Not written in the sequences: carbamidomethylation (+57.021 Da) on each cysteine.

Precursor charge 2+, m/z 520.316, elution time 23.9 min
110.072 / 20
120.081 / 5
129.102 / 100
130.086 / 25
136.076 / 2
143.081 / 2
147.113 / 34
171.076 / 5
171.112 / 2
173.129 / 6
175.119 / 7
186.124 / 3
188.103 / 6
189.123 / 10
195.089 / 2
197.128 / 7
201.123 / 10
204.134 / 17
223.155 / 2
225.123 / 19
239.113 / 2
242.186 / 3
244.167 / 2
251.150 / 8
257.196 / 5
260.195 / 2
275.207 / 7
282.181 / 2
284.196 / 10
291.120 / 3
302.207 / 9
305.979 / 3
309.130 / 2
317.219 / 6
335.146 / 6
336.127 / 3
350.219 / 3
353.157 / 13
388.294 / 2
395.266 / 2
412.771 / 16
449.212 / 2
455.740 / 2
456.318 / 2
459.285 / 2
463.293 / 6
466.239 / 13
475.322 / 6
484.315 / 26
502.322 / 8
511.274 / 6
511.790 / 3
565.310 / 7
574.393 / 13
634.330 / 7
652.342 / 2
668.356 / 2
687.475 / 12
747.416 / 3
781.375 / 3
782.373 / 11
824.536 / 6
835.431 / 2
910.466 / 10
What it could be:
1) NTHLVSLKK	99%
Modified residues: none; Chemical formula: C46H82N14O13; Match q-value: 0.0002; Protein's organism: Homo sapiens
Peak assignments:
110.072  immonium H
129.102  y1-H2O
130.086  y1-NH3
147.113  y1
188.103  a2
257.196  y2-H2O
275.207  y2
335.146  b3-H2O
336.127  b3-NH3
350.219  int. HLV
353.157  b3
388.294  y3
412.771  y7++
449.212  b4-NH3
463.293  y8++
466.239  b4
475.322  y4
565.310  b5
574.393  y5
634.330  b6-H2O
652.342  b6
687.475  y6
747.416  b7-H2O
824.536  y7

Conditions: Taxon: Homo sapiens. Conditions of this sample: run type: fraction series; material: kidney cortex biopsy, pooled; fraction: gel slice 14. The proteins had been digested by trypsin. Spectra from Q Exactive HF.